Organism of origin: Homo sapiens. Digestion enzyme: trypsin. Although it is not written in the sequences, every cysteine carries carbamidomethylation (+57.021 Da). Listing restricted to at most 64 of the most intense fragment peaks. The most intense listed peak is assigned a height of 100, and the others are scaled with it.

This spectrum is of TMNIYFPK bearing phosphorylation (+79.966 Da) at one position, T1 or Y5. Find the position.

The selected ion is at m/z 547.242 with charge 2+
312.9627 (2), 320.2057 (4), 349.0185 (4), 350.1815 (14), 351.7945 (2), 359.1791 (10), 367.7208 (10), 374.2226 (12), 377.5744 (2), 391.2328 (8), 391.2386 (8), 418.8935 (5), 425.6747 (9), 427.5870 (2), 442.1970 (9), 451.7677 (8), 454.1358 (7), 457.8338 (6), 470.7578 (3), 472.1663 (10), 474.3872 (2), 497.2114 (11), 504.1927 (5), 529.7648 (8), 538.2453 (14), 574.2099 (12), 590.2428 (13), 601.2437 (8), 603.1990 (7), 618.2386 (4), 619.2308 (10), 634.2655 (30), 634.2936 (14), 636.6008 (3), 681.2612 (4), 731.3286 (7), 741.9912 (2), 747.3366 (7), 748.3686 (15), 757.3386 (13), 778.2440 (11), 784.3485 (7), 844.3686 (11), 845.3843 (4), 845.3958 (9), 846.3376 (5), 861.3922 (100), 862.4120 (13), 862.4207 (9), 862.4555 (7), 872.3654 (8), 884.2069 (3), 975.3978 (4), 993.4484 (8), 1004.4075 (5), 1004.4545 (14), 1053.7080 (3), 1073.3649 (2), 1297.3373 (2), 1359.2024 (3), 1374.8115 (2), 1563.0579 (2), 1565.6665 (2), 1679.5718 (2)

Modified at Y5: TMNIY[Phospho]FPK. Compatible with y_4 at 634.2655, y_5 at 747.3366 and y_6 at 861.3922: Y5. Not compatible: T1.

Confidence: 99%
Identified fragments: 391.2328: y_3, 504.1927: internal-IY[Phospho]F, 538.2453: precursor-H2O(2+), 601.2437: internal-IY[Phospho]FP, 634.2655: y_4, 747.3366: y_5, 844.3686: y_6-NH3, 861.3922: y_6, 975.3978: y_7-NH3